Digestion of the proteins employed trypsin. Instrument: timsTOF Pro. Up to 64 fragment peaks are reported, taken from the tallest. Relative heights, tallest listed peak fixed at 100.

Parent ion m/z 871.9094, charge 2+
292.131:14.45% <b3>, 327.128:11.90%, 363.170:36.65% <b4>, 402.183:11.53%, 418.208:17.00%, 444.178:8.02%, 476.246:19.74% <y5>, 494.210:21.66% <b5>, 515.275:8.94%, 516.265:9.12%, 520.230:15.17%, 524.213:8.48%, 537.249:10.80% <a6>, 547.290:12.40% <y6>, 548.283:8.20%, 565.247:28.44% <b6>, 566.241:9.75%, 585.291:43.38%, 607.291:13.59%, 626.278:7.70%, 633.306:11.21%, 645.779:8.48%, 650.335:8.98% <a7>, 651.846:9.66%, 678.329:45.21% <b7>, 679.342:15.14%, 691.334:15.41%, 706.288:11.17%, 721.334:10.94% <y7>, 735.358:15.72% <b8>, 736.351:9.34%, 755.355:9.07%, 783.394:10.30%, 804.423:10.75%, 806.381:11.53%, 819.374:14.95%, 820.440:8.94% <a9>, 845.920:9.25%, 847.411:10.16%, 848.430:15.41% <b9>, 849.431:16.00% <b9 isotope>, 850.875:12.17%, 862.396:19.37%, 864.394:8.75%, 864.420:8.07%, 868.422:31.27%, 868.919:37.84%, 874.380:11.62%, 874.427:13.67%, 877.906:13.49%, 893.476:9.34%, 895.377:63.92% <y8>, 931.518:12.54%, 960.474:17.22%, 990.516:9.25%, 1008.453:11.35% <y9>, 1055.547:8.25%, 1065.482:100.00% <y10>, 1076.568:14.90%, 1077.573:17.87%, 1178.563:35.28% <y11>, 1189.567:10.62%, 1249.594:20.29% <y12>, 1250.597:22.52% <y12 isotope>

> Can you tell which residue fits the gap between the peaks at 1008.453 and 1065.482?
A residue mass of 57.021, that of glycine (G), matches the observed gap of 57.029.

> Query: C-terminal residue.
Lysine, symbol K.

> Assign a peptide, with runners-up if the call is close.
YGAAMALGIC[Propionamide]C[Propionamide]AGTGNK
Assignment confidence: 0.99